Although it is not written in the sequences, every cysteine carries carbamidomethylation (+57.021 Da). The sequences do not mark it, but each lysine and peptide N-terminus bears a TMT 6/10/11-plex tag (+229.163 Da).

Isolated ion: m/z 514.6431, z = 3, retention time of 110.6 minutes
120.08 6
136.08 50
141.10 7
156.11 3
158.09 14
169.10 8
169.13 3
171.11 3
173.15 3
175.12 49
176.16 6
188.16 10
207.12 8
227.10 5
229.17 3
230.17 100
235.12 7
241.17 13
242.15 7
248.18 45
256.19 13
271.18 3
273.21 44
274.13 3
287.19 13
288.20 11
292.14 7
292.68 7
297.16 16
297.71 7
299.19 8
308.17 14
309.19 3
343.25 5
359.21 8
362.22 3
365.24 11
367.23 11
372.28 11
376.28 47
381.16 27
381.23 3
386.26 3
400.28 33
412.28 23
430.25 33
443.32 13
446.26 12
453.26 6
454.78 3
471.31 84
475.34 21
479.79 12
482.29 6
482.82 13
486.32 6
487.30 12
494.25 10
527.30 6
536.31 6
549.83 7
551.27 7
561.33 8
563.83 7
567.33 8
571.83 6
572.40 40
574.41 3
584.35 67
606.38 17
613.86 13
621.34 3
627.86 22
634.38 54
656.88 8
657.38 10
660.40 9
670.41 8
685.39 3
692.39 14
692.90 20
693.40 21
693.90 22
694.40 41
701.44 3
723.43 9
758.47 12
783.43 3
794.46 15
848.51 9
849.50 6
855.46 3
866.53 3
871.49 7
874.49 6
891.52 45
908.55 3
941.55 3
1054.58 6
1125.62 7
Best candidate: GLAYPARPAQLR - 0.99
PTMs: only the fixed ones
Elemental formula: C67[13C]4H117N20[15N]O17
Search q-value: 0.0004
Order not shown by the fragments: P5-R7
Fragment assignments: 230.17 intact tag | 471.31 b3 | 584.35 y5 | 634.38 b4 | 136.08 imm. Y | 175.12 y1 | 891.52 y8-NH3 | 400.28 b2 | 627.86 b10 2+ | 606.38 a4 | 297.16 int. PAQ | 794.46 y7-NH3 | 158.09 y1-NH3 | 443.32 a3 | 287.19 b1 | 487.30 y4 | 479.79 b7 2+ | 446.26 y8-NH3 2+ | 372.28 a2 | 288.20 y2 | 723.43 y6-NH3 | 567.33 y5-NH3 | 563.83 b9 2+ | 1125.62 y10-NH3 | 292.68 y5 2+ | 1054.58 y9-NH3 | 453.26 int. RPAQ | 536.31 y9 2+ | 571.83 y10 2+ | 908.55 y8 | 454.78 y8 2+ | 362.22 y6-NH3 2+ | 621.34 int. PARPAQ | 941.55 b7-NH3 | 271.18 y2-NH3

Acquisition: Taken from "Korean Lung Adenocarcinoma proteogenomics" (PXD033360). Source organism: Homo sapiens. The sample: material: lung tissue; clinical group: never-smoker lung adenocarcinoma without EGFR or ALK alteration; extract: tryptic peptides, high-pH reversed-phase fraction, global proteome; fraction: 8. The digesting enzyme was trypsin. Acquisition: HCD on Q Exactive.